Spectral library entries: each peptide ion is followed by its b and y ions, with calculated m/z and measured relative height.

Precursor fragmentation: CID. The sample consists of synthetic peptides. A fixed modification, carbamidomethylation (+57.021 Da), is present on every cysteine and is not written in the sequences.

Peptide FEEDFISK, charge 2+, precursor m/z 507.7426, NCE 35
(234.145) 4 = y(2)
(277.118) 33 = b(2)
(347.229) 2 = y(3)
(406.161) 4 = b(3)
(494.297) 5 = y(4)
(521.188) 2 = b(4)
(609.324) 10 = y(5)
(668.256) 1 = b(5)
(738.367) 100 = y(6)
(781.340) 3 = b(6)
(867.409) 10 = y(7)
(868.372) 4 = b(7)

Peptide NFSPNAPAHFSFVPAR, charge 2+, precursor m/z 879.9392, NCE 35
(343.209) 13 = y(3)
(349.151) 4 = b(3)
(442.277) 5 = y(4)
(480.756) 1 = y(8)++
(564.801) 2 = y(10)++
(589.346) 2 = y(5)
(600.320) 4 = y(11)++
(631.283) 8 = b(6)
(676.378) 13 = y(6)
(705.867) 100 = y(13)++
(708.838) 4 = b(13)++
(728.336) 1 = b(7)
(749.383) 33 = y(14)++
(757.365) 2 = b(14)++
(792.883) 2 = b(15)++
(823.446) 28 = y(7)
(936.432) 5 = b(9)
(960.505) 10 = y(8)
(1031.542) 3 = y(9)
(1083.501) 6 = b(10)
(1128.595) 62 = y(10)
(1170.533) 2 = b(11)
(1199.632) 13 = y(11)
(1313.675) 3 = y(12)
(1317.601) 5 = b(12)
(1410.728) 18 = y(13)
(1416.670) 22 = b(13)
(1497.760) 2 = y(14)
(1584.759) 2 = b(15)

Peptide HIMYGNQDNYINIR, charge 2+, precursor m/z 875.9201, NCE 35
(251.150) 9 = b(2)
(288.203) 6 = y(2)
(382.191) 10 = b(3)
(402.246) 18 = y(3)
(454.235) 3 = y(7)++
(515.330) 16 = y(4)
(518.265) 3 = y(8)++
(545.254) 14 = b(4)
(575.286) 1 = y(9)++
(602.276) 7 = b(5)
(603.797) 1 = y(10)++
(618.759) 2 = b(10)++
(675.301) 2 = b(11)++
(678.393) 9 = y(5)
(685.328) 9 = y(11)++
(716.318) 12 = b(6)
(732.322) 9 = b(12)++
(750.849) 3 = y(12)++
(788.864) 2 = b(13)++
(792.436) 52 = y(6)
(807.391) 18 = y(13)++
(844.377) 20 = b(7)
(907.463) 22 = y(7)
(959.404) 37 = b(8)
(1035.522) 12 = y(8)
(1073.447) 5 = b(9)
(1149.565) 15 = y(9)
(1206.586) 49 = y(10)
(1236.510) 6 = b(10)
(1349.594) 13 = b(11)
(1369.650) 57 = y(11)
(1463.637) 6 = b(12)
(1500.690) 100 = y(12)
(1576.721) 10 = b(13)
(1613.774) 5 = y(13)

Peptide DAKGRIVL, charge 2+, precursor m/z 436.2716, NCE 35
(132.102) 1 = y(1)
(187.071) 4 = b(2)
(231.170) 2 = y(2)
(264.648) 2 = b(5)++
(321.190) 3 = b(6)++
(343.240) 52 = y(6)++
(370.724) 31 = b(7)++
(378.758) 100 = y(7)++
(500.355) 2 = y(4)
(528.289) 2 = b(5)
(557.377) 61 = y(5)
(641.373) 4 = b(6)
(685.472) 9 = y(6)
(740.441) 4 = b(7)

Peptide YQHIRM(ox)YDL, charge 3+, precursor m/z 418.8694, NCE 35
(132.102) 3 = y(1)
(292.129) 1 = b(2)
(482.239) 1 = y(7)++
(504.740) 4 = b(7)++
(546.269) 1 = y(8)++
(562.253) 100 = b(8)++